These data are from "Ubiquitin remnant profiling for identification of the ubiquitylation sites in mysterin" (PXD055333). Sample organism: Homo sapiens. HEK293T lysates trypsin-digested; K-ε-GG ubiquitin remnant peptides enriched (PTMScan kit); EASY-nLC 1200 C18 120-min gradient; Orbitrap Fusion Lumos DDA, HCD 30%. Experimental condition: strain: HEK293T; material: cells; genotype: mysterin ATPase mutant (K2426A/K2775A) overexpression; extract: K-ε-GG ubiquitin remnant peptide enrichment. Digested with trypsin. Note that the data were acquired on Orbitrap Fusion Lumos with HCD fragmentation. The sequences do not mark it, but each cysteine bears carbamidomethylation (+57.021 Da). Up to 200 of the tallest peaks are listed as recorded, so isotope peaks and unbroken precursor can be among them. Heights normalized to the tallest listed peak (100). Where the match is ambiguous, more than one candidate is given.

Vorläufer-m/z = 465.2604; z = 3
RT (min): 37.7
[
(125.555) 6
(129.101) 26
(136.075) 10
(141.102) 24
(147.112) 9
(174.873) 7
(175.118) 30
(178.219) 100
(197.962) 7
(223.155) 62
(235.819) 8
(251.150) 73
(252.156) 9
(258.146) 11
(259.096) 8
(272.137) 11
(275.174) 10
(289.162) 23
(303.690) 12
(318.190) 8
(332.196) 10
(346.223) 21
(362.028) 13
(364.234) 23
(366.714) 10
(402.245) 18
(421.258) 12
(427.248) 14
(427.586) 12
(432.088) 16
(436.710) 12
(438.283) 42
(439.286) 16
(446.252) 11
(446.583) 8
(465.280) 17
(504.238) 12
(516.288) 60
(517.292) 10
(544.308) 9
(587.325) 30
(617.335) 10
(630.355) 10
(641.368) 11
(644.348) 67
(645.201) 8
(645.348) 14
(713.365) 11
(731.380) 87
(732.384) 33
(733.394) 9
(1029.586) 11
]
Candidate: HLIGK[GG]SGANINR (near certain)
Mods: a diglycine remnant of ubiquitin on K5
Theoretical neutral mass: 1392.7586 Da
Intensity explained: 57%
Bonds covered: 10 of 11
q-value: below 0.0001
Protein: Vigilin (HDLBP, Q00341)
Residues: 449-460
Precursor neutral mass: 1392.759 Da
Stretches of unproven order: H1-L2
Ion assignments: 731.38 -> y7; 251.15 -> b2; 644.35 -> y6; 223.16 -> a2; 516.29 -> y4; 732.38 -> y7 M+1; 587.33 -> y5; 175.12 -> y1; 289.16 -> y2; 364.23 -> b3; 346.22 -> b3-H2O; 402.25 -> y3; 645.35 -> y6 M+1; 421.26 -> b4; 713.37 -> y7-H2O; 272.14 -> y2-NH3; 366.71 -> b6-H2O^2; 517.29 -> y4 M+1; 733.39 -> y7 M+2; 544.31 -> b10-H2O^2; 252.16 -> b2 M+1